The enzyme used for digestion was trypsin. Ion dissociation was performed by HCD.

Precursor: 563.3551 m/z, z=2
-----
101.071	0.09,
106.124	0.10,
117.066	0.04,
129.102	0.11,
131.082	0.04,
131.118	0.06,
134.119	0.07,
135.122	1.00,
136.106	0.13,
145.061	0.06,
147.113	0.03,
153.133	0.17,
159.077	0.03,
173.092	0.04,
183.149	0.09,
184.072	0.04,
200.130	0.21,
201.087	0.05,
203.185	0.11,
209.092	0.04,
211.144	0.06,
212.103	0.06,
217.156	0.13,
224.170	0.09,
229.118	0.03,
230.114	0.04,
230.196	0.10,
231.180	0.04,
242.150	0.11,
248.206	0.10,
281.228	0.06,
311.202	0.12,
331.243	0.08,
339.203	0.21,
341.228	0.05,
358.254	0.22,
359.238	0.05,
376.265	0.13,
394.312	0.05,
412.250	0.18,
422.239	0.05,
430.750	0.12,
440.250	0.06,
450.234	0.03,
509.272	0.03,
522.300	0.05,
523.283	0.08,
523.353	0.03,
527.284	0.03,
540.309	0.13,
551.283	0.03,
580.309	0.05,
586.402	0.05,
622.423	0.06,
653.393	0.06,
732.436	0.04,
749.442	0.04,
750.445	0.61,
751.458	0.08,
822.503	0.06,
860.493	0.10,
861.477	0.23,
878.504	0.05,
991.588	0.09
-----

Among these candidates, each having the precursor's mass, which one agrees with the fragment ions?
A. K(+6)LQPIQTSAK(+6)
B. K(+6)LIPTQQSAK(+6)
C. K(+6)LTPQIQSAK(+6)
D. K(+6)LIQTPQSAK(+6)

(A)
Matched b and y ion counts: 12 for A, 6 for B, 6 for C and 6 for D.

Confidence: very strong
Peak labels:
immonium Q 101.071
int. SA-CO 131.082
y1-H2O+ 135.122
y1-NH3+ 136.106
y1+ 153.133
int. SA 159.077
int. PI-CO 183.149
int. PI 211.144
int. QT-H2O 212.103
y2+ 224.170
int. QT 230.114
b2-H2O+ 230.196
b2-NH3+ 231.180
int. LQ 242.150
b2+ 248.206
y3+ 311.202
int. LQP 339.203
b3-H2O+ 358.254
b3-NH3+ 359.238
b3+ 376.265
y4+ 412.250
y8-H2O++ 430.750
int. PIQT 440.250
y5-H2O+ 522.300
y5-NH3+ 523.283
int. PIQTS 527.284
y5+ 540.309
b5+ 586.402
y6+ 653.393
y7-H2O+ 732.436
y7+ 750.445
y8-H2O+ 860.493
y8-NH3+ 861.477
y8+ 878.504
y9+ 991.588